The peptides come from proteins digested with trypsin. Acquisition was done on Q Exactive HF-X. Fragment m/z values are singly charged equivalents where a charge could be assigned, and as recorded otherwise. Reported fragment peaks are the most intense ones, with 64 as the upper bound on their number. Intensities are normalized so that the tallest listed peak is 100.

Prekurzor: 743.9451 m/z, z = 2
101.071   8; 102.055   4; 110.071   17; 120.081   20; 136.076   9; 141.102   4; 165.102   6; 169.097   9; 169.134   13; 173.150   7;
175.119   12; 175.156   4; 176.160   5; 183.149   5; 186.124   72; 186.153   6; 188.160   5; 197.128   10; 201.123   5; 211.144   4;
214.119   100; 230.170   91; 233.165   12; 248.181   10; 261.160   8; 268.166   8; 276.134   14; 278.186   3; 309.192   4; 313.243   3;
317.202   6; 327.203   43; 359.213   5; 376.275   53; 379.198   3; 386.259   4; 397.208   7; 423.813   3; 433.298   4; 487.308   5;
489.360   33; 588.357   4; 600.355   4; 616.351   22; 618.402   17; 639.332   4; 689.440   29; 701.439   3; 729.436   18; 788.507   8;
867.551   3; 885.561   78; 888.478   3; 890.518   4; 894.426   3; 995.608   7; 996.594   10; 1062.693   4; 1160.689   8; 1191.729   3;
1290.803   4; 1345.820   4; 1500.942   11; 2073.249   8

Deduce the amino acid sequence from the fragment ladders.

A precursor at m/z 743.9451 with charge 2+ means a neutral mass of 1485.876 Da.

From a start of water plus a proton (19.018), the y ions read from the C-terminal end:
y1 376.275: +357.257 = K(+229.16)
y2 489.360: +113.085 = L/I
y3 618.402: +129.042 = E
y4 689.440: +71.038 = A
y5 788.507: +99.067 = V
y6 885.561: +97.054 = P
y8 1160.689: +275.128 = possibly F + Q
Beyond the last y ion, up to the whole peptide (MH+): 326.19 = a gap, not read here

b series, read from the N-terminus, beginning at a proton (1.007):
b2 214.119: +213.112 = possibly G + R, or N + V
b3 327.203: +113.084 = L/I

Partial sequence: (213.112 Da)L(275.128 Da)PVAELK[TMT6plex]. I and L are not distinguished.

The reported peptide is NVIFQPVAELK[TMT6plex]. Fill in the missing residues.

213.112 Da is NV, whose residues add up to 213.111.
275.128 Da is FQ, whose residues add up to 275.127.
Peptide mass: 1485.876 Da (calculated).

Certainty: high
Matched peaks:
101.071  immonium Q
102.055  immonium E
120.081  immonium F
169.134  internal PV-CO
186.124  a2
197.128  internal PV
214.119  b2
230.170  whole tag
233.165  internal IF-CO
261.160  internal IF
268.166  internal PVA
276.134  internal FQ
309.192  b3-H2O
327.203  b3
376.275  y1
397.208  internal PVAE
489.360  y2
618.402  y3
689.440  y4
788.507  y5
867.551  y6-H2O
885.561  y6
995.608  y7-H2O
996.594  y7-NH3
1160.689  y8